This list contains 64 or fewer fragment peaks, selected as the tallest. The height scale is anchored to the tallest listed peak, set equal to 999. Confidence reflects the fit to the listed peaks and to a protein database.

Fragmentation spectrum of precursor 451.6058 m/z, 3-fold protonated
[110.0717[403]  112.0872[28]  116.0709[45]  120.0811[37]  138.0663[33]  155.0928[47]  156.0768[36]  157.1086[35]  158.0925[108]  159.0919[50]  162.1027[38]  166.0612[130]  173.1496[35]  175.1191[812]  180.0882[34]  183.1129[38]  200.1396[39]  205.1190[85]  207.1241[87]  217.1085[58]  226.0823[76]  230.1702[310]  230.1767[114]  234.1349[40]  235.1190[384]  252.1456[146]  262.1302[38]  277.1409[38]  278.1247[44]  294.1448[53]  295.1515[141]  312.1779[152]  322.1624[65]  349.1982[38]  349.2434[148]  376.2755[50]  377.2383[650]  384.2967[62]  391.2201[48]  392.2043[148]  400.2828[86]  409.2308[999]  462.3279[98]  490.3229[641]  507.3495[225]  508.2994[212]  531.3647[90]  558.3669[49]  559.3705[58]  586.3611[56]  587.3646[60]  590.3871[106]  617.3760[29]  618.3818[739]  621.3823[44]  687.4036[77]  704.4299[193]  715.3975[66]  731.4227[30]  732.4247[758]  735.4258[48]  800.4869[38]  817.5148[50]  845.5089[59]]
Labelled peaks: 175.1191 is y1 | 312.1779 is y2 | 409.2308 is y3 | 205.1190 is y3(2+) | 508.2994 is y4 | 621.3823 is y5 | 735.4258 is y6 | 377.2383 is b1 | 490.3229 is b2 | 618.3818 is b3 | 732.4247 is b4 | 845.5089 is b5 | 157.1086 is y1-18 | 158.0925 is y1-17 | 295.1515 is y2-17 | 391.2201 is y3-18 | 392.2043 is y3-17 | 715.3975 is b4-17 | 349.2434 is a1 | 462.3279 is a2 | 590.3871 is a3 | 704.4299 is a4 | 817.5148 is a5 | 207.1241 is int. PH-28 | 235.1190 is int. PH | 110.0717 is imm(H) | 112.0872 is imm(R-17) | 120.0811 is imm(F) | 230.1702 is whole tag
Candidate: [+229.1629]-FLQNLVPHR (confidence 99%)
Intensity explained: 78%
Backbone bonds with an ion: 8 of 8
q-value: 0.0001
Source protein: Fanconi anemia group I protein (FANCI, Q9NVI1)
Residues: 349-357

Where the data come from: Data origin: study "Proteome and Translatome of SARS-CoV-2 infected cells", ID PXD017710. Organism: Homo sapiens. Conditions of this sample: run type: fraction series; material: cells; fraction: 8. Proteins were subjected to digestion with trypsin. Fragmentation was carried out by HCD, with Q Exactive HF as the instrument.